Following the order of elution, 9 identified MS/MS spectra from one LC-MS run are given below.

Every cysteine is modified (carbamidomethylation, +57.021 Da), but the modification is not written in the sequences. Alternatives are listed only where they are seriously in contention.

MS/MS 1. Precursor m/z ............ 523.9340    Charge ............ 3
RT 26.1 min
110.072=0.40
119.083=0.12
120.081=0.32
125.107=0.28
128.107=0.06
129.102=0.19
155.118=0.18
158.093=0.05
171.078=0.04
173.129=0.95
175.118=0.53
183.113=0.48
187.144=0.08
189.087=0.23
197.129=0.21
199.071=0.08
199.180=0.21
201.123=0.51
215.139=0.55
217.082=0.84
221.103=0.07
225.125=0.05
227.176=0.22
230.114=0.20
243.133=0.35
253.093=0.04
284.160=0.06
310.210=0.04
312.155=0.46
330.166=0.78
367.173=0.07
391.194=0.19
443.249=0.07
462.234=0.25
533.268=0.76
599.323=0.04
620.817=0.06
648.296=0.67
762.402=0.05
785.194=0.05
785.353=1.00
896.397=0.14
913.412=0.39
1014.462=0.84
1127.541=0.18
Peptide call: LSELLTQHDAASER
P(correct): 99%
What each peak is: 110.072 is H immonium, 158.093 is y1-NH3, 173.129 is a2, 175.118 is y1, 183.113 is b2-H2O, 187.144 is int. LT-CO, 189.087 is int. SE-CO, 197.129 is int. LT-H2O, 199.071 is int. SE-H2O, 199.180 is int. LL-CO, 201.123 is b2, 215.139 is int. LT, 217.082 is int. SE, 225.125 is int. EL-H2O, 227.176 is int. LL, 230.114 is int. TQ, 243.133 is int. EL, 253.093 is int. HD, 312.155 is b3-H2O, 330.166 is b3, 367.173 is int. TQH, 391.194 is y3, 443.249 is b4, 462.234 is y4, 533.268 is y5, 620.817 is y11^2+, 648.296 is y6, 785.353 is y7, 913.412 is y8, 1014.462 is y9, 1127.541 is y10

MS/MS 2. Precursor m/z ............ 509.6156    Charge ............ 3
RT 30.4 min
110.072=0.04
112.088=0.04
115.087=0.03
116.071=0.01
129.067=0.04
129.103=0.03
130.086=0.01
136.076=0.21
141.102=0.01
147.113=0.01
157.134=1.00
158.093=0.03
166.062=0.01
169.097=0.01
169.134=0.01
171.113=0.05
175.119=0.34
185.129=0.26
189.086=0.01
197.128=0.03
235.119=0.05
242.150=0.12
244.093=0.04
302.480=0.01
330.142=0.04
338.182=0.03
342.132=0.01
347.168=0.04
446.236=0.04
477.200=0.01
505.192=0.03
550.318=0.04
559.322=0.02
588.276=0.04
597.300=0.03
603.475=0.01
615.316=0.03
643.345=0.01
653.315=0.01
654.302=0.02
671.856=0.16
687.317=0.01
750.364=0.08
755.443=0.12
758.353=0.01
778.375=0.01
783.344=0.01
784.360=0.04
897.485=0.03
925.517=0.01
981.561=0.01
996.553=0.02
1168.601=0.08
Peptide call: ALGADTSRPVLVGDR
P(correct): 99%
What each peak is: 112.088 is R-NH3 immonium, 129.067 is int. GA, 157.134 is a2, 158.093 is y1-NH3, 169.134 is int. PV-CO, 171.113 is int. LG, 175.119 is y1, 185.129 is b2, 189.086 is int. TS, 197.128 is int. PV, 242.150 is b3, 244.093 is int. GAD, 330.142 is y3-NH3, 347.168 is y3, 446.236 is y4, 550.318 is y10^2+, 559.322 is y5, 643.345 is y12^2+, 671.856 is y13^2+, 755.443 is y7

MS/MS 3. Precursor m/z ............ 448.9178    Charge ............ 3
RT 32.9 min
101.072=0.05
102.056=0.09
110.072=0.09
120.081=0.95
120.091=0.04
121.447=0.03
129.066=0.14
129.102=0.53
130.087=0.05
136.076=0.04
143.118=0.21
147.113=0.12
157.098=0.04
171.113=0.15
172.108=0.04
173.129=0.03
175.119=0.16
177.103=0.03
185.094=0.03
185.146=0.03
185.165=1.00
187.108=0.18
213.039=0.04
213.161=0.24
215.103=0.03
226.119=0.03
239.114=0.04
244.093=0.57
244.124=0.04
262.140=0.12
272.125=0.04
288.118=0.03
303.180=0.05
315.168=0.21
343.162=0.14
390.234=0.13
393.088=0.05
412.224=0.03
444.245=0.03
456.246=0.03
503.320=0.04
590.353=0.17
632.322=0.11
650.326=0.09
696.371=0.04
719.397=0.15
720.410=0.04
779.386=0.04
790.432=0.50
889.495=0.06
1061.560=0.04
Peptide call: IVAGDVAESLKDK
P(correct): 99%
What each peak is: 102.056 is E immonium, 129.102 is y1-H2O, 130.087 is y1-NH3, 147.113 is y1, 185.165 is a2, 187.108 is y3-NH3^2+, 213.161 is b2, 244.093 is int. AGD, 262.140 is y2, 272.125 is int. GDV, 288.118 is int. AES, 343.162 is int. VAGD, 390.234 is y3, 444.245 is int. SLKD, 456.246 is b5, 503.320 is y4, 590.353 is y5, 719.397 is y6, 790.432 is y7, 889.495 is y8, 1061.560 is y10

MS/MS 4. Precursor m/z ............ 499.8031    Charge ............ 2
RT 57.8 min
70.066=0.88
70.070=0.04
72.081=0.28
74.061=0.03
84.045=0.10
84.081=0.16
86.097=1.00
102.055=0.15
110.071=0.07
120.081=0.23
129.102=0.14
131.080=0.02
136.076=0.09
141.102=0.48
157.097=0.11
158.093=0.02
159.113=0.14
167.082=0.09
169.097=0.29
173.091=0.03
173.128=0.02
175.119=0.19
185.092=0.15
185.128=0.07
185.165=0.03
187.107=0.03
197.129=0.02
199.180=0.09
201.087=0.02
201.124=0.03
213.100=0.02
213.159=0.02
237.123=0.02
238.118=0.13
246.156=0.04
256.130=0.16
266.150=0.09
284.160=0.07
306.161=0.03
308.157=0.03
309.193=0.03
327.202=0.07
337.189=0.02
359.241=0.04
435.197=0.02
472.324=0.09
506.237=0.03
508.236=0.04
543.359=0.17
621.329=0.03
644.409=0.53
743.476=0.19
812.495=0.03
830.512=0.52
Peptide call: APSVTALLAR
P(correct): 99%
What each peak is: 70.066 is P immonium, 72.081 is V immonium, 74.061 is T immonium, 86.097 is L/I immonium, 141.102 is a2, 157.097 is int. PS-CO, 158.093 is y1-NH3, 159.113 is int. SV-CO, 167.082 is int. PS-H2O, 169.097 is b2, 173.091 is int. TA, 173.128 is int. VT-CO, 175.119 is y1, 185.092 is int. PS, 185.128 is int. AL, 187.107 is int. SV, 201.124 is int. VT, 238.118 is b3-H2O, 246.156 is y2, 256.130 is b3, 266.150 is int. PSV-H2O, 284.160 is int. PSV, 337.189 is b4-H2O, 359.241 is y3, 472.324 is y4, 543.359 is y5, 644.409 is y6, 743.476 is y7, 812.495 is y8-H2O, 830.512 is y8

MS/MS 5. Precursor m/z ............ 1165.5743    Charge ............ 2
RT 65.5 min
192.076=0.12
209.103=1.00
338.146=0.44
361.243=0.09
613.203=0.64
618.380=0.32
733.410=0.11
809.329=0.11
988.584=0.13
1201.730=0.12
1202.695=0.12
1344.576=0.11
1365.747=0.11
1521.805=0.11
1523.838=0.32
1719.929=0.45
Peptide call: AHECDPVSAYGGVIAANGTVTLK
P(correct): 90%
What each peak is: 209.103 is b2, 338.146 is b3, 361.243 is y3, 613.203 is b5, 618.380 is y6, 809.329 is b7, 1521.805 is y16

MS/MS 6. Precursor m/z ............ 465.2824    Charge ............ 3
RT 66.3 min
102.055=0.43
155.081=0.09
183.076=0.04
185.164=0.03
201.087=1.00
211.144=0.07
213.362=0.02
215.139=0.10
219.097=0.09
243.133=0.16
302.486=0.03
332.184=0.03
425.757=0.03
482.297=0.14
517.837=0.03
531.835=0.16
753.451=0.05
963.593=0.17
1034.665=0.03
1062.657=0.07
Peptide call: RRPMIVPLVIEA
P(correct): 90%
What each peak is: 102.055 is E immonium, 201.087 is y2-H2O, 211.144 is int. PL, 215.139 is int. IE-CO, 219.097 is y2, 243.133 is int. IE, 332.184 is y3, 425.757 is b7^2+, 482.297 is b8^2+, 531.835 is b9^2+, 753.451 is b6, 963.593 is b8, 1034.665 is a9, 1062.657 is b9

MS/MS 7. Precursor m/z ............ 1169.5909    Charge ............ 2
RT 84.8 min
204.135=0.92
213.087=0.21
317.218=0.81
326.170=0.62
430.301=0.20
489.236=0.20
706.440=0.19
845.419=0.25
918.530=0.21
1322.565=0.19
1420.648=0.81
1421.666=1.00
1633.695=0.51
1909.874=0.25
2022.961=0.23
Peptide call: VGETFACDREGVVPDLYLLGK
P(correct): 90%
What each peak is: 204.135 is y2, 213.087 is int. PD, 317.218 is y3, 326.170 is int. PDL, 430.301 is y4, 489.236 is int. PDLY, 706.440 is y6, 918.530 is y8, 1420.648 is b13

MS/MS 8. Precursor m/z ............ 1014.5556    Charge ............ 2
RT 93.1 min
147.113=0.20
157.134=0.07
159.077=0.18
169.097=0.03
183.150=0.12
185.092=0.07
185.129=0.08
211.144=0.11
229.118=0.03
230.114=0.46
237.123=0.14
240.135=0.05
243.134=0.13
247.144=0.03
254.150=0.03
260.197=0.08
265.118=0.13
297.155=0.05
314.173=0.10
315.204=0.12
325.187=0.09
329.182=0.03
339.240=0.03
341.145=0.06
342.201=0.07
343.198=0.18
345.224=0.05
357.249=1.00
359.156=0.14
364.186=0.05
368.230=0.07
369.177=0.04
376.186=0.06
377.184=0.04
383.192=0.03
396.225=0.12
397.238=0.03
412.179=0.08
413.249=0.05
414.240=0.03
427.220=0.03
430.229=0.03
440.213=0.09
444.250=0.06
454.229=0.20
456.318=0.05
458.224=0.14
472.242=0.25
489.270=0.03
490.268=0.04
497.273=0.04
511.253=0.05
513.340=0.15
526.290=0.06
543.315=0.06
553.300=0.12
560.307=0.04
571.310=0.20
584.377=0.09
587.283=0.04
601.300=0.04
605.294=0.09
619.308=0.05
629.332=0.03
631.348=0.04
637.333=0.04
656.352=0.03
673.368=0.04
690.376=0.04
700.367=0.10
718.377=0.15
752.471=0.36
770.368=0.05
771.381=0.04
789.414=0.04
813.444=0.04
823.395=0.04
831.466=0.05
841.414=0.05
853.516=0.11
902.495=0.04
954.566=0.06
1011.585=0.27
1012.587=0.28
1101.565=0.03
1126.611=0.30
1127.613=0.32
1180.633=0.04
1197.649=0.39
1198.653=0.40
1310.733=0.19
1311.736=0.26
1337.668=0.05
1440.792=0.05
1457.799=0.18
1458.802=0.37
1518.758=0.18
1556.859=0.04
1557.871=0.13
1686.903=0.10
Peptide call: SAAIEVFLADGTTPAAGVPLK
P(correct): 99%
What each peak is: 147.113 is y1, 157.134 is int. AI-CO, 159.077 is b2, 169.097 is int. PA, 183.150 is int. PL-CO, 185.129 is int. AI, 211.144 is int. PL, 229.118 is int. EV, 230.114 is b3, 240.135 is int. PAA, 243.134 is int. IE, 247.144 is int. VF, 254.150 is int. GVP, 260.197 is y2, 297.155 is int. PAAG, 314.173 is int. AIE, 315.204 is a4, 325.187 is b4-H2O, 339.240 is y3-H2O, 342.201 is int. IEV, 343.198 is b4, 357.249 is y3, 376.186 is int. EVF, 396.225 is int. PAAGV, 454.229 is b5-H2O, 456.318 is y4, 472.242 is b5, 489.270 is int. IEVF, 513.340 is y5, 543.315 is a6, 553.300 is b6-H2O, 571.310 is b6, 584.377 is y6, 700.367 is b7-H2O, 718.377 is b7, 752.471 is y8, 813.444 is b8-H2O, 831.466 is b8, 853.516 is y9, 902.495 is b9, 954.566 is y10, 1011.585 is y11, 1012.587 is y11 13C, 1126.611 is y12, 1127.613 is y12 13C, 1197.649 is y13, 1198.653 is y13 13C, 1310.733 is y14, 1311.736 is y14 13C, 1457.799 is y15, 1556.859 is y16

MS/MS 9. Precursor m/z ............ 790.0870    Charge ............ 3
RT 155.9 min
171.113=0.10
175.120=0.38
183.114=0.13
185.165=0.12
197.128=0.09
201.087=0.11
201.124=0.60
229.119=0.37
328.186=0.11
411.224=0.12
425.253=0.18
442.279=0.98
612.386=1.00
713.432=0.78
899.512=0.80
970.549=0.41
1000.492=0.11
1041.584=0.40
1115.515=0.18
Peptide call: EVVTEDEIAEIVAAWTGIPVAR
P(correct): 90%
What each peak is: 171.113 is int. VA, 175.120 is y1, 197.128 is int. PV, 201.087 is int. AE, 201.124 is a2, 229.119 is b2, 328.186 is b3, 411.224 is b4-H2O, 425.253 is y4-NH3, 442.279 is y4, 612.386 is y6, 713.432 is y7, 899.512 is y8, 970.549 is y9, 1041.584 is y10, 1115.515 is b10

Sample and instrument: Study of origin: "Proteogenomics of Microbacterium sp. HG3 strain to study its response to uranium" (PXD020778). The material is from Microbacterium sp. Experimental condition: strain: HG3. Digestion: trypsin. Data acquired on Q Exactive HF.